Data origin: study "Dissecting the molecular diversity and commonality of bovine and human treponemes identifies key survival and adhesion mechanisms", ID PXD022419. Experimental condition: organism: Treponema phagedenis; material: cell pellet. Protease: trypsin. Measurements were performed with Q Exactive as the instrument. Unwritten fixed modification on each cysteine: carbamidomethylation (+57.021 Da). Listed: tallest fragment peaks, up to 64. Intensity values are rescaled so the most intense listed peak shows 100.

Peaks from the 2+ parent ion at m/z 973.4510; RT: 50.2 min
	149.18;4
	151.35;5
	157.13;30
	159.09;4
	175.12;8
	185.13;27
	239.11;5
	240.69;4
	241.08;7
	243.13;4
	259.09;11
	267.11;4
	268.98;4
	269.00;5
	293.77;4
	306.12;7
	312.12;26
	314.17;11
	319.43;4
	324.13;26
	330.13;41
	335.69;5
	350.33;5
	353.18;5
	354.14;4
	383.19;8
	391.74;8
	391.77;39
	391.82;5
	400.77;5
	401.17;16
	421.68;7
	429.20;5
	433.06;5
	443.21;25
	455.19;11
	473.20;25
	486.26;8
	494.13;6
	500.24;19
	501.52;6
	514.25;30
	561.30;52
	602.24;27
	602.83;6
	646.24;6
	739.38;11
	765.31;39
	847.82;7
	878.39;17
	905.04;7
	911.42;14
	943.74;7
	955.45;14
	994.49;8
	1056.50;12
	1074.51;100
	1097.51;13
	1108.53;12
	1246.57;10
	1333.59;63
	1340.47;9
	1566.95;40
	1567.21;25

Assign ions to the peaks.
157.13: a2
185.13: b2
239.11: int HT
241.08: int EE-H2O
243.13: int IE
259.09: int EE
267.11: int EH
312.12: int EEA-H2O
314.17: b3
330.13: int EEA
354.14: int HTD
429.20: int EEAV
443.21: b4
455.19: y4-H2O
473.20: y4
486.26: a5
514.25: b5
602.24: y5
739.38: int PVLYEH
765.31: y6
878.39: y7
1056.50: y9-H2O
1074.51: y9
1246.57: y11
1333.59: y12

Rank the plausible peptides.
AIEEAVSGDPVLYEHTDT, near certain

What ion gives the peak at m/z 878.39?
The peak at m/z 878.39 belongs to y7, i.e. the last 7 residues (LYEHTDT), charge 1+.